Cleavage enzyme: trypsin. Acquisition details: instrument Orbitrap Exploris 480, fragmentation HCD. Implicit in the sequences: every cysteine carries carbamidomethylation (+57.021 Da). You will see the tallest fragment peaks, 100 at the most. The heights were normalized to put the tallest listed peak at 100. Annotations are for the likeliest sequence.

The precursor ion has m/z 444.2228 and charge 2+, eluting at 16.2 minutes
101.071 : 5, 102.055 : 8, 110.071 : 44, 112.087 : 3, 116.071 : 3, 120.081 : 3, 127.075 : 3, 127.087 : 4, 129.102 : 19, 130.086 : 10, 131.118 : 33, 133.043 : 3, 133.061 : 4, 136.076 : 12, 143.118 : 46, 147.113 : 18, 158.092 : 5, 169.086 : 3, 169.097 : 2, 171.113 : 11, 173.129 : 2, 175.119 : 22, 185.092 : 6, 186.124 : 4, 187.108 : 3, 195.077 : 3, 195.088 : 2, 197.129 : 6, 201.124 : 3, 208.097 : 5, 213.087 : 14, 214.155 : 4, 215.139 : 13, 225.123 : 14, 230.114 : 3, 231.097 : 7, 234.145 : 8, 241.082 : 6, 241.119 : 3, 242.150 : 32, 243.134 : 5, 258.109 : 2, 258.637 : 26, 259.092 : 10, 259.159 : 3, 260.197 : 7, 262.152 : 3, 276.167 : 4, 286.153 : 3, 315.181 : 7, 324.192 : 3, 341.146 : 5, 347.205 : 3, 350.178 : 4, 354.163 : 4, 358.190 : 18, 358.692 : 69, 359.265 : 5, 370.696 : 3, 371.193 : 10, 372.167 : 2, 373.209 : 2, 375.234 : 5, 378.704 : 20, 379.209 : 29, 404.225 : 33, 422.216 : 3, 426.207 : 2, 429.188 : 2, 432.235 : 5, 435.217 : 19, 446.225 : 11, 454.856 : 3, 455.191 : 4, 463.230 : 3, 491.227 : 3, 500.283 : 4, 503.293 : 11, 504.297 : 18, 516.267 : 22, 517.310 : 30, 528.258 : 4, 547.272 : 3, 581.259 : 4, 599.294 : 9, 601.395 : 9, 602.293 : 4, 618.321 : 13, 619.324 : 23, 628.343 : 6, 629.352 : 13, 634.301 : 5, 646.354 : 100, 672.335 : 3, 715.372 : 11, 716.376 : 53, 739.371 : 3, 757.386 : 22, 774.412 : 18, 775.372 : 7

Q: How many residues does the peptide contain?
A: It contains 7 residues.

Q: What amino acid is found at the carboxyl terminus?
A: That is arginine (R).

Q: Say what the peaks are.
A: 175.119 = y1+ | 379.209 = y3+ | 516.267 = y4+ | 258.637 = y4++ | 629.352 = y5+ | 315.181 = y5++ | 259.092 = b2+ | 158.092 = y1-NH3+ | 370.696 = y6-H2O++ | 241.082 = b2-H2O+ | 354.163 = b3-H2O+ | 491.227 = b4-H2O+ | 102.055 = a1+ | 231.097 = a2+ | 435.217 = precursor-H2O++ | 110.071 = Imm-H | 112.087 = Imm-R-NH3 | 120.081 = Imm-F

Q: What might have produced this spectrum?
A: EEIHGFR
Reliability: 0.90
Likely interfering peptide: LQELGATR (2+), giving 242.150 = b2+ | 276.167 = y2+ | 347.205 = y3+ | 371.193 = b3+ | 404.225 = y4+ | 517.310 = y5+ | 646.354 = y6+ | 774.412 = y7+